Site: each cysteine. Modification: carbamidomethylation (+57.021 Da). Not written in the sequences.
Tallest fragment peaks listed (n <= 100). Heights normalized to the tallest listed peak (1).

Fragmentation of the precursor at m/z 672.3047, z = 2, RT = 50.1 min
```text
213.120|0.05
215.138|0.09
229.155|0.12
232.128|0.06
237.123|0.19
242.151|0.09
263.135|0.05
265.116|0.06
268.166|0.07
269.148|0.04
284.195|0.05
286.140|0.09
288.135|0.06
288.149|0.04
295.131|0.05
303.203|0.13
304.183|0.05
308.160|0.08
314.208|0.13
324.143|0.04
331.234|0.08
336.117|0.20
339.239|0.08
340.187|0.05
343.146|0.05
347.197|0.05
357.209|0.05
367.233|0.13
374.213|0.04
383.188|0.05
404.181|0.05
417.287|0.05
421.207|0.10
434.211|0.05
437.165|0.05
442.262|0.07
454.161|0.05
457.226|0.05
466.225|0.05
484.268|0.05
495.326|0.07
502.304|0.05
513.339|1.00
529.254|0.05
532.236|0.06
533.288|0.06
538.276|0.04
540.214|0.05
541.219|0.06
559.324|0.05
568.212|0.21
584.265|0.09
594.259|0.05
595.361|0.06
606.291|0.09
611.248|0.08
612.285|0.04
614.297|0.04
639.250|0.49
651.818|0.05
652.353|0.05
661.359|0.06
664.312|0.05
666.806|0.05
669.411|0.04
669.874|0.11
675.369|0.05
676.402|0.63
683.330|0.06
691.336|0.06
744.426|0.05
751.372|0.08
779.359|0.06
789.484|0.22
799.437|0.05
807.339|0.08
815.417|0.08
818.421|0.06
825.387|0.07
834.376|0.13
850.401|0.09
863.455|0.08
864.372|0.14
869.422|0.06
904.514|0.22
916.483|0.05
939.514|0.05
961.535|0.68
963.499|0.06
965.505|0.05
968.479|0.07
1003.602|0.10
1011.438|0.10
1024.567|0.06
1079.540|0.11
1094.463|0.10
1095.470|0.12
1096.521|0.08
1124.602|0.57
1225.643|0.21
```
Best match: DEWHAPAGFTVN
Conf.: 85%
Molecular formula: C61H82N16O19 | Error: +0.5 ppm | Backbone bonds with an ion: 7 of 11 | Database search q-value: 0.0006 | Cleavage: one end was not made by the enzyme
Peaks accounted for: 232.128: y2 | 457.226: y9++ | 568.212: b4 | 639.250: b5 | 807.339: b7 | 404.181: b7++ | 864.372: b8 | 1011.438: b9 | 1094.463: b10-H2O | 540.214: a4 | 1095.470: b10-H2O isotope

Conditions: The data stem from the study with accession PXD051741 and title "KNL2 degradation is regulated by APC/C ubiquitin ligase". This one is from Arabidopsis thaliana. Recorded for this sample: extract: IgG bead affinity purification, in-gel tryptic digest. enzyme=trypsin. Data acquired on maXis.